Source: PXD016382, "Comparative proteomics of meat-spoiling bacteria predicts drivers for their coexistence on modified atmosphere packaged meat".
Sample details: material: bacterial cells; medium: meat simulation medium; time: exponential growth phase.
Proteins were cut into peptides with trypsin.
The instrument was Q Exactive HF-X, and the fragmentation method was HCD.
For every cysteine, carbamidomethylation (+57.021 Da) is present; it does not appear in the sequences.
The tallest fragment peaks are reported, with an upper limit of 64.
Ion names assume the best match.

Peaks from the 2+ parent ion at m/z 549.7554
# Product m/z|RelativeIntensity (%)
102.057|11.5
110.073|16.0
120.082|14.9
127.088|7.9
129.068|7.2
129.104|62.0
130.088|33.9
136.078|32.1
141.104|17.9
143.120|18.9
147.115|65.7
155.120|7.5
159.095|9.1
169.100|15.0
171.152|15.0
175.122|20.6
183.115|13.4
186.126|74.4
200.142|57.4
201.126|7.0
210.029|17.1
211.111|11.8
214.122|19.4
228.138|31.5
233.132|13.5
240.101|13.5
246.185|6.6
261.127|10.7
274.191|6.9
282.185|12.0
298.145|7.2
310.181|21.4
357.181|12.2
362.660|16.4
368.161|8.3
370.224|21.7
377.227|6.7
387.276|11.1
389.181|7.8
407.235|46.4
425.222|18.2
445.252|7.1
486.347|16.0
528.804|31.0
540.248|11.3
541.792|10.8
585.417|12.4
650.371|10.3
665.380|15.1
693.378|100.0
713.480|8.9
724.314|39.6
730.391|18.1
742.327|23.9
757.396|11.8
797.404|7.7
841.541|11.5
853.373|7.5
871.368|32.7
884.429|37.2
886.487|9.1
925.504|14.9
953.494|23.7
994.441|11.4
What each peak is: 200.142 -> a(2), 724.314 -> y(5)-H2O, 871.368 -> y(6), 136.078 -> Imm-Y, 228.138 -> b(2), 742.327 -> y(5), 175.122 -> y(1), 425.222 -> y(3), 362.660 -> y(5)-H2O^2+, 357.181 -> b(3), 211.111 -> b(2)-NH3, 102.057 -> Imm-E, 540.248 -> y(4), 159.095 -> Imm-W, 853.373 -> y(6)-H2O
Ranked matches: {"NLEW(+15.99)DSYR": "probable"}
Mods: oxidation on W4; Backbone bonds with an ion: 5 of 7; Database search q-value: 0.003; From protein: Glutamine synthetase (glnA, A0A1D2LWE1); Protein positions: 421-428; Observed mass: 1097.496 Da